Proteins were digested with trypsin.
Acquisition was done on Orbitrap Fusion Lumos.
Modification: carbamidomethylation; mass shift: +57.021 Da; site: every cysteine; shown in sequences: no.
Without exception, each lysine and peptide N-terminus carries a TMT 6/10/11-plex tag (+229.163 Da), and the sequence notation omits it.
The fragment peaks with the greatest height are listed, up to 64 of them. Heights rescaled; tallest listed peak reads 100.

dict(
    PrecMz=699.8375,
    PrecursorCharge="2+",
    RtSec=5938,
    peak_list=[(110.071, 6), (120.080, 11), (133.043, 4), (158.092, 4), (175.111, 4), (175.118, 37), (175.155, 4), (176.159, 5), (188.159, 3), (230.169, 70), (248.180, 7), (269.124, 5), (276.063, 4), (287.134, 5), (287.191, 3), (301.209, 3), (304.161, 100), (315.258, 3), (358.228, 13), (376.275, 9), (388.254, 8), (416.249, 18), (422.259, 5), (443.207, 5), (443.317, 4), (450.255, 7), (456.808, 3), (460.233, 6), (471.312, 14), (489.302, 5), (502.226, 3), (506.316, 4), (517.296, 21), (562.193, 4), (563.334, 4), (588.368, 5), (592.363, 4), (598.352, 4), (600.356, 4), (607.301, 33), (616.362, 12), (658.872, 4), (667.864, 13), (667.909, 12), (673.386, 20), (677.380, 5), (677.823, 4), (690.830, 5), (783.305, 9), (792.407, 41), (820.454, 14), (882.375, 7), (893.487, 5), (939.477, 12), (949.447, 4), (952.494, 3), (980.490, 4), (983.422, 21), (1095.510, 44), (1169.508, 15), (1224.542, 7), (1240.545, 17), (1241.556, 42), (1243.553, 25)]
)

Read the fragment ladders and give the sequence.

The 2+ precursor at m/z 699.8375 corresponds to a neutral mass of 1397.660 Da.

y ions, from the C-terminus, starting at water plus a proton (19.018):
y1 175.118: +156.100 = R
y2 304.161: +129.043 = E
y(n) 783.305: +479.144 = a gap (residues unknown)
y(n) 882.375: +99.070 = V
y(n) 983.422: +101.047 = T
Subtract the last y ion from the whole peptide (MH+): 415.25 = W with the terminal +229.16

Here is the b series, read from the N-terminus and starting from a proton (1.007):
b1 416.249: +415.242 = W with the terminal +229.16
b2 517.296: +101.047 = T
b3 616.362: +99.066 = V
b4 673.386: +57.024 = G
b5 820.454: +147.068 = F
b6 980.490: +160.036 = C(+57.02)
b7 1095.510: +115.020 = D
b8 1224.542: +129.032 = E
Going from the last b ion to the whole peptide (MH+ minus water): 156.12 = R

The match is the peptide WTVGFCDER. Its calculated mass is 1397.660 Da.

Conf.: very strong, 99%
Labelled peaks: [(120.08, "Imm-F"), (133.04, "Imm-C(cam)"), (158.09, "y1-NH3"), (175.12, "y1"), (230.17, "tag ion"), (276.06, "internal-CD"), (287.13, "y2-NH3"), (304.16, "y2"), (388.25, "a1"), (416.25, "b1"), (489.30, "a2"), (517.30, "b2"), (562.19, "y4-NH3"), (588.37, "a3"), (598.35, "b3-H2O"), (616.36, "b3"), (673.39, "b4"), (690.83, "parent-H2O²⁺"), (783.31, "y6"), (820.45, "b5"), (882.38, "y7"), (952.49, "a6"), (980.49, "b6"), (983.42, "y8"), (1095.51, "b7"), (1224.54, "b8")]